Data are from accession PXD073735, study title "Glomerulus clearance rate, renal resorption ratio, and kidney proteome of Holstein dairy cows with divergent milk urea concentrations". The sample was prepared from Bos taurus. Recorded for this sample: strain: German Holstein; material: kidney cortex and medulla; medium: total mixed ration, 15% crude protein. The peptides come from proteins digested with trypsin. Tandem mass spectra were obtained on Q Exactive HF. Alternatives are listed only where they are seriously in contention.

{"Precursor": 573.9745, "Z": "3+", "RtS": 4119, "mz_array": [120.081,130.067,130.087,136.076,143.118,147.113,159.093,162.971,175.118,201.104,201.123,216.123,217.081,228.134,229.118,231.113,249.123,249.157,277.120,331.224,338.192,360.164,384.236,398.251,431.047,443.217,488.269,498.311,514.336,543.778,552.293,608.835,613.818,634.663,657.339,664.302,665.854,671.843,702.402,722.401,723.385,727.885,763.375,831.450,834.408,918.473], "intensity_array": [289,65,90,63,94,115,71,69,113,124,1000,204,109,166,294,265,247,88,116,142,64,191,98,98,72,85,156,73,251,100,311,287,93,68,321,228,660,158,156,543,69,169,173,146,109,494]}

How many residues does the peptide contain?
Peptide length = 14 residues.

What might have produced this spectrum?
EFINLQSVLESERR [99%]

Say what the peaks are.
| m/z | ion |
|---|---|
| 175.118 | y1 |
| 331.224 | y2 |
| 488.269 | y8 2+ |
| 552.293 | y9 2+ |
| 608.835 | y10 2+ |
| 665.854 | y11 2+ |
| 722.401 | y12 2+ |
| 277.120 | b2 |
| 543.778 | y9-NH3 2+ |
| 657.339 | y11-NH3 2+ |
| 249.123 | a2 |
| 120.081 | immonium F |

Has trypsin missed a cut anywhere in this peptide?
Cleavage did not occur after R13; the total is 1.